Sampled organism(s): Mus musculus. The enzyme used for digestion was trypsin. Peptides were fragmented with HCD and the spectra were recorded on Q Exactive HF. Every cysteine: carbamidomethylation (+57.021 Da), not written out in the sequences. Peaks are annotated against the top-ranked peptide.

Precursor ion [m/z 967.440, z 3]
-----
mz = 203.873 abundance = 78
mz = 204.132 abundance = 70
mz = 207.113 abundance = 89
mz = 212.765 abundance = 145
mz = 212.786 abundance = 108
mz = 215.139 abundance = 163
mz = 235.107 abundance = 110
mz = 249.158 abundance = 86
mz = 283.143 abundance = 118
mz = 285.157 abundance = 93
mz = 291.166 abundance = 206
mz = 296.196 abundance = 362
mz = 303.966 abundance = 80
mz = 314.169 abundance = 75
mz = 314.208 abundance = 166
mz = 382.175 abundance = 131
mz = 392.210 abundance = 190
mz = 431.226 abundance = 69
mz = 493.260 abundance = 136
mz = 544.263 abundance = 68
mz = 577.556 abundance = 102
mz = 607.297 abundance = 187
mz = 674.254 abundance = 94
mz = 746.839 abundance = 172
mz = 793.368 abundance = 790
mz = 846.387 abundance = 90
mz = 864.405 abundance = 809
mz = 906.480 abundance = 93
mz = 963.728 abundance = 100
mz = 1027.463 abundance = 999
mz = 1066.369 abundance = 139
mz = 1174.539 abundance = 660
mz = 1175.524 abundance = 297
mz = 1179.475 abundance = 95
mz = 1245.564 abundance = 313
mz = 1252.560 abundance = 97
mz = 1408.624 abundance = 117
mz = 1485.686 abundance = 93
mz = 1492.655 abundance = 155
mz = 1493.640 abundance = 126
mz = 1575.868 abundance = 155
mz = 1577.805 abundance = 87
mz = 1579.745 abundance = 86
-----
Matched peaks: 204.132 y2 | 291.166 y3 | 392.210 y4 | 493.260 y5 | 607.297 y6 | 793.368 y8 | 864.405 y9 | 1027.463 y10 | 1174.539 y11 | 1245.564 y12 | 1408.624 y13 | 215.139 b2 | 314.208 b3 | 1492.655 b13 | 746.839 b13^2 | 846.387 y9-H2O | 296.196 b3-H2O | 207.113 int. YA-CO | 235.107 int. YA | 382.175 int. YAF
Best candidate: LTVLNM(ox)MKDDEGEYAFYAGENTTSGK
Certainty: 50%
Lower-ranked matches: LTVLNMM(ox)KDDEGEYAFYAGENTTSGK, 45%
These differ only in where the modification sits.
Protein: Titin (Ttn, A2ASS6); Protein positions: 2595-2620; Organism: Mus musculus; Precursor neutral mass: 2899.298 Da